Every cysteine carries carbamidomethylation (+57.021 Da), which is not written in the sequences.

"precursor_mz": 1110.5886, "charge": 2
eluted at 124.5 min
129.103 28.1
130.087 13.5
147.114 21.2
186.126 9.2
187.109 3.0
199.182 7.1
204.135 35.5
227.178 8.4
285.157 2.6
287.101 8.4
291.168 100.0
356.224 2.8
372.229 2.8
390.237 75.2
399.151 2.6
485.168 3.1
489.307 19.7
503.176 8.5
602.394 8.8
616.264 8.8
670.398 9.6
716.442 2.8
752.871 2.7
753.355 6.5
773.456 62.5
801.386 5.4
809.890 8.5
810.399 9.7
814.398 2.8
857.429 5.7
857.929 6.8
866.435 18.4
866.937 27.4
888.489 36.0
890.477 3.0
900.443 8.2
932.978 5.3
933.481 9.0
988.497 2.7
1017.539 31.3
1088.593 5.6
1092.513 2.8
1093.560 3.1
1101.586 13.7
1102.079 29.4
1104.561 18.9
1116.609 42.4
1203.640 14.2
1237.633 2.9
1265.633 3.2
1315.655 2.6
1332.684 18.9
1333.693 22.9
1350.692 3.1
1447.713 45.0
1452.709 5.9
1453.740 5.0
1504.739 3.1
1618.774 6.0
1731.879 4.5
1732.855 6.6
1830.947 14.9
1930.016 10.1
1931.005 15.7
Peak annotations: 147.114 = y1 +K | 204.135 = y2 +G | 291.168 = y3 +S | 390.237 = y4 +V | 489.307 = y5 +V | 602.394 = y6 +L | 716.442 = y7 +N | 773.456 = y8 +G | 1104.561 = y11 +SEN(deam) | 932.978 = y18^2 | 227.178 = b2 +LL | 356.224 = b3 +E | 670.398 = b6 +ASR | 888.489 = b8 +AF | 1017.539 = b9 +E | 1116.609 = b10 +V | 1203.640 = b11 +S | 1332.684 = b12 +E | 1447.713 = b13 +N(deam) | 1504.739 = b14 +G | 752.871 = b14^2 | 1618.774 = b15 +N | 809.890 = b15^2 | 1731.879 = b16 +L | 866.435 = b16^2 | 1830.947 = b17 +V | 1930.016 = b18 +V | 129.103 = y1-H2O | 130.087 = y1-NH3 | 186.126 = y2-H2O | 187.109 = y2-NH3 | 372.229 = y4-H2O | 988.497 = y19-H2O^2 | 1315.655 = b12-NH3 | 801.386 = b15-NH3^2 | 857.429 = b16-H2O^2 | 857.929 = b16-NH3^2 | 199.182 = a2 | 1101.586 = parent-H2O^2 | 1102.079 = parent-NH3^2 | 285.157 = GNL internal | 287.101 = N(deam)GN internal | 810.399 = b15^2 M+1 | 866.937 = b16^2 M+1 | 933.481 = y18^2 M+1 | 1333.693 = b12 M+1 | 1931.005 = b18 M+1
Match: LLEASRAFEVSEN(deam)GNLVVSGK
Certainty: 99%
Elemental formula: C96H158N26O34
Error: +8.7 ppm
Bond coverage: 16 of 20
Protein match: Fatty acid synthase (FASN, P49327)
Protein positions: 937-957
Protein's organism: Homo sapiens
Neutral mass: 2219.163 Da
Residues whose order the peaks leave open: A4-R6, A7-F8

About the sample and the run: The specimen is from Homo sapiens. Recorded for this sample: method: Q Exactive, LC-MS/MS. Proteins were cut into peptides with trypsin. Peptide fragmentation: HCD.